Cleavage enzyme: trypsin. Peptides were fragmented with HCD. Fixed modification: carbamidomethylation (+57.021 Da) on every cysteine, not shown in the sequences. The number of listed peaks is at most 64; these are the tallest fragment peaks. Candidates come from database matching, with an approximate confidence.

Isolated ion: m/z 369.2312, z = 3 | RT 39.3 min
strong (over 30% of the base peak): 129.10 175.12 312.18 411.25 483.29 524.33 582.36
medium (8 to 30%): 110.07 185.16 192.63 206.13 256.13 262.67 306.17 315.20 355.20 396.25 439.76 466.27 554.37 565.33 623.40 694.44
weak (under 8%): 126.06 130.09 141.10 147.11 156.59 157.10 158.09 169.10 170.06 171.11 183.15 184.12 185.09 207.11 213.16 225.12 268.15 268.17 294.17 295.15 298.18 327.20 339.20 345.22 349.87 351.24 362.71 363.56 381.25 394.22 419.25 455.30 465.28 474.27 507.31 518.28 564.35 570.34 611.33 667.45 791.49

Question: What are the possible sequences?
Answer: KVSPAVLVHR, secure

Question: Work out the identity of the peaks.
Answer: 110.07 immonium H, 141.10 int(PA-CO), 156.59 y2^2+, 157.10 int(SP-CO), 158.09 y1-NH3, 169.10 int(PA), 171.11 int(AV), 175.12 y1, 185.09 int(SP), 185.16 int(VL-CO), 206.13 y3^2+, 213.16 int(VL), 256.13 int(SPA), 262.67 y4^2+, 294.17 y2-H2O, 295.15 y2-NH3, 298.18 b3-NH3, 312.18 y2, 315.20 b3, 355.20 int(VSPA), 363.56 p-NH3^3+, 381.25 int(PAVL), 396.25 y7^2+, 411.25 y3, 439.76 y8^2+, 455.30 a5, 465.28 b5-H2O, 466.27 b5-NH3, 483.29 b5, 507.31 y4-NH3, 524.33 y4, 554.37 a6, 564.35 b6-H2O, 565.33 b6-NH3, 582.36 b6, 623.40 y5, 694.44 y6, 791.49 y7

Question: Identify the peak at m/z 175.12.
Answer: Peak m/z 175.12 -> y1: the last residue (R), charge 1+.